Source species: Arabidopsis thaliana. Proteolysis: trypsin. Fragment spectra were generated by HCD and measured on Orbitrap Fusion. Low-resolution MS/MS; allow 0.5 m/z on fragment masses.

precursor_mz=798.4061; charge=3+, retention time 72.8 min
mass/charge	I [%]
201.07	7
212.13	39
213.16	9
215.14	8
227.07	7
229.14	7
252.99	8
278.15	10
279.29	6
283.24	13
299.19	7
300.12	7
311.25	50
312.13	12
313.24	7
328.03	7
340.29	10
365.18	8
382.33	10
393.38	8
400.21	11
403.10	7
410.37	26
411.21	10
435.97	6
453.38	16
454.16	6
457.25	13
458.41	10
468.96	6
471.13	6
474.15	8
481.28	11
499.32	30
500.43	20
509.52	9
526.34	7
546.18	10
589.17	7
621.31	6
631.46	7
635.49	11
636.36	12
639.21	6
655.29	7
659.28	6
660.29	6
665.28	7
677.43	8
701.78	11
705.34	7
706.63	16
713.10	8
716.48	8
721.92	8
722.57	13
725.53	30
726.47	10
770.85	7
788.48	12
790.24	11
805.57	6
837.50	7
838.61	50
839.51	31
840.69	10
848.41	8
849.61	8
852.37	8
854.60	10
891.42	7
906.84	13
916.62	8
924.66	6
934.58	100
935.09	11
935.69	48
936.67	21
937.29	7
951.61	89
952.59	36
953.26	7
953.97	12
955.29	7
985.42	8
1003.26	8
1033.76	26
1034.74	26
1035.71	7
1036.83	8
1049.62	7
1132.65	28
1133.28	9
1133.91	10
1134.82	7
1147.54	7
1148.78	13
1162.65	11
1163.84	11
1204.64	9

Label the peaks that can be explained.
252.99 = y4++ | 635.49 = y5+ | 837.50 = y7+ | 934.58 = y8+ | 1033.76 = y9+ | 1132.65 = y10+ | 400.21 = b3+ | 499.32 = b4+ | 725.53 = b6+ | 838.61 = b7+ | 951.61 = b8+ | 1162.65 = b10+ | 631.46 = b11++ | 1003.26 = b18++ | 916.62 = y8-H2O+ | 713.10 = y13-H2O++ | 382.33 = b3-H2O+ | 481.28 = b4-H2O+ | 726.47 = b6+ M+1 | 839.51 = b7+ M+1 | 952.59 = b8+ M+1 | 1163.84 = b10+ M+1

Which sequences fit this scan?
  HDFVPELIPNVVVPSDMDELK, probability 0.99

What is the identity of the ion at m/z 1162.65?
Ion: b10+. m/z: 1162.65. Corresponds to the first 10 residues (HDFVPELIPN), charge 1+.

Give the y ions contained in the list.
y4, y5, y7, y8, y9 and y10.